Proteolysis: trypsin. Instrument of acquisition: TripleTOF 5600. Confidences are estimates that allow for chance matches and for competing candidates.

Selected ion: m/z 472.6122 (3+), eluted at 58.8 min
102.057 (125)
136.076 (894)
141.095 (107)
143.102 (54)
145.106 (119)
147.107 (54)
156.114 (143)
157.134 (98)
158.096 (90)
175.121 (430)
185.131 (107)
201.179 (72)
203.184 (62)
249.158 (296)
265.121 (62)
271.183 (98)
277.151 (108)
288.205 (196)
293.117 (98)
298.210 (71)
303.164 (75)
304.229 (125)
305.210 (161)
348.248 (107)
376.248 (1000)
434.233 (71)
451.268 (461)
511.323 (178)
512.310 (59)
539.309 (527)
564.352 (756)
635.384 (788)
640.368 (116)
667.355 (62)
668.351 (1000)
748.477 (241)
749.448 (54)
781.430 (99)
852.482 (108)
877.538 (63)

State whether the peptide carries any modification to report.
Yes, this peptide has an iTRAQ 8-plex tag on the N-terminus.

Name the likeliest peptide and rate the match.
[+304.2054]-AYELALYLR
Confidence in the match: high, 99%
Other candidates: n/a

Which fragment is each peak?
175.12 (y1), 288.21 (y2), 451.27 (y3), 564.35 (y4), 635.38 (y5), 748.48 (y6), 376.25 (b1), 539.31 (b2), 668.35 (b3), 781.43 (b4), 852.48 (b5), 434.23 (y3-17), 348.25 (a1), 511.32 (a2), 640.37 (a3), 157.13 (int(LA-28)), 185.13 (int(LA)), 102.06 (Imm-E), 136.08 (Imm-Y)